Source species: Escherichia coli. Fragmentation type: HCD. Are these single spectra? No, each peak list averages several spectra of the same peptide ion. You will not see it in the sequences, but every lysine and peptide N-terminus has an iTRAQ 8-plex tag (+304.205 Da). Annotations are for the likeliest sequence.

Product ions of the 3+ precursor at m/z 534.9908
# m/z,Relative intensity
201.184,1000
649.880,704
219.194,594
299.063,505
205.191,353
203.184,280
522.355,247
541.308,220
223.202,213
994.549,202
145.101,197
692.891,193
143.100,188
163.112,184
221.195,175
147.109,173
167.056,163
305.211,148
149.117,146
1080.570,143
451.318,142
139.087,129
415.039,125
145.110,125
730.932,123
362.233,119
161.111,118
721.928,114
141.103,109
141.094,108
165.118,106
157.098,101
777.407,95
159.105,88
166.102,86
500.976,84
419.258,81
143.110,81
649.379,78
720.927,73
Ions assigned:
m/z 451.318: y1 +K
m/z 522.355: y2 +A
m/z 362.233: b1 +G
m/z 419.258: b2 +G
m/z 541.308: b5^2 +DKD
m/z 305.211: intact tag
Best hit: GGDKDAK [0.90]
PTMs: only the fixed ones; Calculated mass: 1601.9505 Da; Intensity explained: 12%; Bond coverage: 4 of 6; Order not shown by the fragments: D3-D5